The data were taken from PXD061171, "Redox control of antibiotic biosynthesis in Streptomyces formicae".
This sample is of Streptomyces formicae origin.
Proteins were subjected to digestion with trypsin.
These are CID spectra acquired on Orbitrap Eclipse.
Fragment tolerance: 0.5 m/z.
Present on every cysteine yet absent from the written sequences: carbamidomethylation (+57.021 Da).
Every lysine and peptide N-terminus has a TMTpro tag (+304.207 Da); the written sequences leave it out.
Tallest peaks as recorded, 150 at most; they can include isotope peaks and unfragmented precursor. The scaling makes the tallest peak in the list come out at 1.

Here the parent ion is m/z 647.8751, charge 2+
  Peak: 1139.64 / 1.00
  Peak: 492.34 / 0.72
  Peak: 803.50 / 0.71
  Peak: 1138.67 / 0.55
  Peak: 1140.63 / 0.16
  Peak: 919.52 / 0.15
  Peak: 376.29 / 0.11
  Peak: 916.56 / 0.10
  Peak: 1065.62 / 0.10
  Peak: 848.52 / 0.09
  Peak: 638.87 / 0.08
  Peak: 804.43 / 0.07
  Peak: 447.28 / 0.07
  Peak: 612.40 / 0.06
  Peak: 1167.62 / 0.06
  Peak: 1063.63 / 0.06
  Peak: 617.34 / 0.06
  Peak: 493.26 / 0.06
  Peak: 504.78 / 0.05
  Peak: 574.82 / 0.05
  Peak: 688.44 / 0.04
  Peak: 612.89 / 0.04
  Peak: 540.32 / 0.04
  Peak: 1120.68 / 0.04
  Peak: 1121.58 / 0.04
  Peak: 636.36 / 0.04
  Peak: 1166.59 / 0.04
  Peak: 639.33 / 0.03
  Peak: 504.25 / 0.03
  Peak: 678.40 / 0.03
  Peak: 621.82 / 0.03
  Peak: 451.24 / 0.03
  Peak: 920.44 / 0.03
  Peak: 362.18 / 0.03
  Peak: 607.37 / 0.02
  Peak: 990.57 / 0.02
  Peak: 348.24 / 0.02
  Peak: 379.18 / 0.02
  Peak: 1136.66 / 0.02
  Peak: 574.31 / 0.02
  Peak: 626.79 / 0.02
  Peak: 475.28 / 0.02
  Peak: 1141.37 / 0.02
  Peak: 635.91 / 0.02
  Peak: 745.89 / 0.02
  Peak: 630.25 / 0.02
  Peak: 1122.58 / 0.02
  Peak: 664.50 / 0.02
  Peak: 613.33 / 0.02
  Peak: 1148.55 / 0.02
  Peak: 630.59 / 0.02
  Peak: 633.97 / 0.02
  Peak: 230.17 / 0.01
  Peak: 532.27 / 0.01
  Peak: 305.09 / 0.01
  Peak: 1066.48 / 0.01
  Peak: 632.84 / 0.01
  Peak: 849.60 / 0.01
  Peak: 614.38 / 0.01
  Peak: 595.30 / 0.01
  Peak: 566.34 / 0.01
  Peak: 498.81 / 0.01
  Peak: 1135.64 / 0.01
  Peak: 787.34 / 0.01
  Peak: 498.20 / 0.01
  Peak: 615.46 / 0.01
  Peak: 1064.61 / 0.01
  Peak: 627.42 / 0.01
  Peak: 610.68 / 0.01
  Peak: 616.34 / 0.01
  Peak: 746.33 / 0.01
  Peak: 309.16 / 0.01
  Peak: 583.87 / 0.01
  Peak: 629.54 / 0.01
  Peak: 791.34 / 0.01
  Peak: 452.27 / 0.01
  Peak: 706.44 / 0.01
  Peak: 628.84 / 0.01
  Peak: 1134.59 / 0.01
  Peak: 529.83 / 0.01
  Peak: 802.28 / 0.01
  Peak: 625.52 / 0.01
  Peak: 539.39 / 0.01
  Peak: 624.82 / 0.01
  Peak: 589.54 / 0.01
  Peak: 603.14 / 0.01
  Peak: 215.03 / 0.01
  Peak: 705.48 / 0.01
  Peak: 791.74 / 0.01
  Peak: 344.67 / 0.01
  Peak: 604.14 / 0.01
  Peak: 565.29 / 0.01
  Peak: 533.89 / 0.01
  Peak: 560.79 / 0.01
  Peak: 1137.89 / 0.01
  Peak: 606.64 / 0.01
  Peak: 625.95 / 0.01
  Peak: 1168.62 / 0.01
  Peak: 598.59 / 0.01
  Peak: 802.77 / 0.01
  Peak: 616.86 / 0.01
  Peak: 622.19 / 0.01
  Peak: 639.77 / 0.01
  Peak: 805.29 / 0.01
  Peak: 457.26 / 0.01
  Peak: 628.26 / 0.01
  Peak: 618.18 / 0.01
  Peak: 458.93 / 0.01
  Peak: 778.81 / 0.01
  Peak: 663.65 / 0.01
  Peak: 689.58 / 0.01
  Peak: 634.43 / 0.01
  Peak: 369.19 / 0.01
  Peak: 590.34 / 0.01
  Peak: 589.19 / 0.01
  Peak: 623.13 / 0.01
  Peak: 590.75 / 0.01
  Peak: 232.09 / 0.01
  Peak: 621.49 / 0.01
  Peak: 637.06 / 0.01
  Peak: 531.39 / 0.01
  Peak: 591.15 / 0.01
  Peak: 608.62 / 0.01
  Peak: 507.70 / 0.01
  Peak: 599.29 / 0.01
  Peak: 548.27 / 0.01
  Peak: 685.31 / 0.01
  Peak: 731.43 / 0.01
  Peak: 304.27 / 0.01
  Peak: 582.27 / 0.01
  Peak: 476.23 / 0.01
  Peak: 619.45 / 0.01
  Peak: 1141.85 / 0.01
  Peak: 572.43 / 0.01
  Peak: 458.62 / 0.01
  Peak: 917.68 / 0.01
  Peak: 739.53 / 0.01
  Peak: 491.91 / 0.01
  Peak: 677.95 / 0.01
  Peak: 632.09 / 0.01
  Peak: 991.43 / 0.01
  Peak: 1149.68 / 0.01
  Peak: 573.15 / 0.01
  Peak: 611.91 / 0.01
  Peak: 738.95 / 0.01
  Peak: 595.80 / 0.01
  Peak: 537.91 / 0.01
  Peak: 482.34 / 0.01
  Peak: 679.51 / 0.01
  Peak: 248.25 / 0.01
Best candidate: AAGLADLFGR - 99%
PTMs: only the fixed ones
Mass error: -0.7 ppm
Intensity explained: 44%
Protein match: O-methyltransferase (KY5_6672c, A0A291QIR9)
Protein positions: 310-319
Species: Streptomyces formicae
Cleavage: one end was not made by the enzyme
Residues the ladder does not order: none
Interpreted peaks: a(1) (348.24), y(3)-NH3 (362.18), b(1) (376.29), y(3) (379.18), b(2) (447.28), y(9)-H2O++ (451.24), y(4) (492.34), y(4) M+1 (493.26), b(3) (504.25), y(5) (607.37), b(4) (617.34), b(4) M+1 (618.18), p-H2O++ (638.87), y(6) (678.40), y(6) M+1 (679.51), b(5) (688.44), b(5) M+1 (689.58), b(6) (803.50), b(6) M+1 (804.43), y(8) (848.52), y(8) M+1 (849.60), b(7) (916.56), b(7) M+1 (917.68), y(9) (919.52), y(9) M+1 (920.44), b(8) (1063.63), b(8) M+1 (1064.61), b(9) (1120.68)